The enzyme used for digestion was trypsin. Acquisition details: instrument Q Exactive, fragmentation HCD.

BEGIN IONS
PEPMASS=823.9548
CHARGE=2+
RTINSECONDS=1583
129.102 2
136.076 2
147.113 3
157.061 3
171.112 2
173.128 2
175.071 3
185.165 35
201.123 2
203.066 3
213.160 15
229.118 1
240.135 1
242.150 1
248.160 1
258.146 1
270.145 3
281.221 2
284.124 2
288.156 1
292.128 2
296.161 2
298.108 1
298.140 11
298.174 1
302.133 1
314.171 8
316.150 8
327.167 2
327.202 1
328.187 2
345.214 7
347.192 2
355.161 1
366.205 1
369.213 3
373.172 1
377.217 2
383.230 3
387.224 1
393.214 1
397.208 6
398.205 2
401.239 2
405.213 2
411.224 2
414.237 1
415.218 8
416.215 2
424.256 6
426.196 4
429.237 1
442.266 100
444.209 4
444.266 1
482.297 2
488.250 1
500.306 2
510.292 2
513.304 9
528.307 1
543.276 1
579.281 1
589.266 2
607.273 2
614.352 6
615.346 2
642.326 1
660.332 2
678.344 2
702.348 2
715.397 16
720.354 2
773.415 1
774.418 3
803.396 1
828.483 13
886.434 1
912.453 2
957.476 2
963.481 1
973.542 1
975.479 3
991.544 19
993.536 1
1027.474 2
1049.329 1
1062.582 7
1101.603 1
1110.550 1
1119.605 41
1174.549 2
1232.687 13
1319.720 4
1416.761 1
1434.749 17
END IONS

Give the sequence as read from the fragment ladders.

Converting the precursor at m/z 823.9548 (2+) to neutral mass gives 1645.895 Da.

Series: y; read from: C-terminus; start: water plus a proton (19.018):
y1 147.113: +128.095 = K
y2 248.160: +101.047 = T
y3 345.214: +97.054 = P
y4 442.266: +97.052 = P
y5 513.304: +71.038 = A
y6 614.352: +101.048 = T
y7 715.397: +101.045 = T
y8 828.483: +113.086 = L/I
y9 991.544: +163.061 = Y
y10 1062.582: +71.038 = A
y11 1119.605: +57.023 = G
y12 1232.687: +113.082 = L/I
y13 1319.720: +87.033 = S
y14 1434.749: +115.029 = perhaps D
Delta mass, final y ion to intact peptide (MH+): 212.15 = a gap that may be L/I + V (this step gives no order)

b series, N-terminal end first, starting from the mass of a proton (1.007):
b2 213.160: +212.153 = a gap that may be L/I + V (this step gives no order)
b3 328.187: +115.027 = perhaps D
b4 415.218: +87.031 = S
b5 528.307: +113.089 = L/I

That gives <gap 212.153><gap 115.027>SLGAYLTTAPPTK; these steps do not settle the rest. I and L are not distinguished.

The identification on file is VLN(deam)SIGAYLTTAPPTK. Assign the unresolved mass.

The gap of 212.153 is VL, calculated 212.152.
The gap of 115.027 is N(deam), calculated 115.027.
The peptide's calculated mass is 1645.893 Da.

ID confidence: firm
Fragment assignments: {"y1": 147.113, "y2": 248.160, "y3": 345.214, "y4": 442.266, "y5": 513.304, "y6": 614.352, "y7": 715.397, "y8": 828.483, "y9": 991.544, "y10": 1062.582, "y11": 1119.605, "y12": 1232.687, "y13": 1319.720, "y14": 1434.749, "y15 2+": 774.418, "b2": 213.160, "b3": 328.187, "b4": 415.218, "b5": 528.307, "y1-H2O": 129.102, "y3-H2O": 327.202, "y4-H2O": 424.256, "y9-H2O": 973.542, "y11-H2O": 1101.603, "b4-H2O": 397.208, "b5-H2O": 510.292, "a2": 185.165, "a4": 387.224, "a5": 500.306, "IG internal": 171.112, "SI-CO internal": 173.128, "N(deam)S-CO internal": 175.071, "SI internal": 201.123, "N(deam)S internal": 203.066, "LN(deam) internal": 229.118, "SIG-H2O internal": 240.135, "IGA internal": 242.150, "SIG internal": 258.146, "TAP internal": 270.145, "GAY internal": 292.128, "PPT internal": 296.161, "LN(deam)S-H2O internal": 298.140, "LN(deam)S internal": 316.150, "N(deam)SIG internal": 373.172, "IGAY internal": 405.213, "LN(deam)SI internal": 429.237, "imm Y": 136.076}